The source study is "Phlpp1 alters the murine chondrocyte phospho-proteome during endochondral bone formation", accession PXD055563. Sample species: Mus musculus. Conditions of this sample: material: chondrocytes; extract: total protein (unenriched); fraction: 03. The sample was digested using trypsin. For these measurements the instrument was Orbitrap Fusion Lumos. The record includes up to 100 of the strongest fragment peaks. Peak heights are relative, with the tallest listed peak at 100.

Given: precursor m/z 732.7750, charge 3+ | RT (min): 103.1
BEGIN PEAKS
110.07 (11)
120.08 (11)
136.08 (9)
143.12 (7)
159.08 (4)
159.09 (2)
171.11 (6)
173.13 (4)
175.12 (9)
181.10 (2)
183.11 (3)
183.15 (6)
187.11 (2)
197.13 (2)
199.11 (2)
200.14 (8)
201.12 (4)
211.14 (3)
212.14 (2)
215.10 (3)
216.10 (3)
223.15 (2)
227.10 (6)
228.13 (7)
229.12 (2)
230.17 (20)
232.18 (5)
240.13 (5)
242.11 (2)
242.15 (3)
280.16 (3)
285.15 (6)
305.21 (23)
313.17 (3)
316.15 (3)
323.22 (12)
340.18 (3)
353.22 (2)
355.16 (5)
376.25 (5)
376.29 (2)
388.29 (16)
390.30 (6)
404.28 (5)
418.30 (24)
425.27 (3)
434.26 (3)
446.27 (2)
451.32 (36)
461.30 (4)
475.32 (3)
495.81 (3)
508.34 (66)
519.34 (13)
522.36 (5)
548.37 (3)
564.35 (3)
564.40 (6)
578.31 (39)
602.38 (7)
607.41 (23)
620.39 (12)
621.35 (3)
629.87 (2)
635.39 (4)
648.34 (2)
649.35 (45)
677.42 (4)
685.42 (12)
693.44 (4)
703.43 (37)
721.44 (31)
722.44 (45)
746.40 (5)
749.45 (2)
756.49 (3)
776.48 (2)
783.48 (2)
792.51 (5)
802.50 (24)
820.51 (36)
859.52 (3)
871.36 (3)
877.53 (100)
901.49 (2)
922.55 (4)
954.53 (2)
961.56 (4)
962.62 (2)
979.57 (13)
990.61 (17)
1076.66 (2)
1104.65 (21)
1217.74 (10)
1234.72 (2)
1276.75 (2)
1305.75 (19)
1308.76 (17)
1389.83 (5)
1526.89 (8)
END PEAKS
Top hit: [+304.2071]-ITTTVGLNIGTVDVGK[+304.2071]
Confidence in the match: confident
Chemical formula: C85[13C]14H172N20[15N]4O30
Matched intensity: 62%
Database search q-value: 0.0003
Protein: ADP-ribosylation factor-related protein 1 (Arfrp1, Q8BXL7)
Position in protein: 53-68
Observed mass: 2195.303 Da
Order not shown by the fragments: T11-V12
Identified fragments:
143.12 internal-GL-CO
159.08 internal-GT
171.11 internal-GL
173.13 internal-TV-CO
183.11 internal-TV-H2O
187.11 internal-VD-CO
200.14 internal-LN-CO
201.12 internal-TV
215.10 internal-VD
228.13 internal-LN
285.15 internal-GLN
305.21 tag ion
316.15 internal-TVD
390.30 a1
418.30 b1
451.32 y1
508.34 y2
519.34 b2
602.38 b3-H2O
607.41 y3
620.39 b3
693.44 a4
703.43 b4-H2O
721.44 b4
722.44 y4
792.51 a5
802.50 b5-H2O
820.51 b5
859.52 b6-H2O
877.53 b6
922.55 y6
961.56 y7-H2O
962.62 a7
979.57 y7
990.61 b7
1076.66 a8
1104.65 b8
1217.74 b9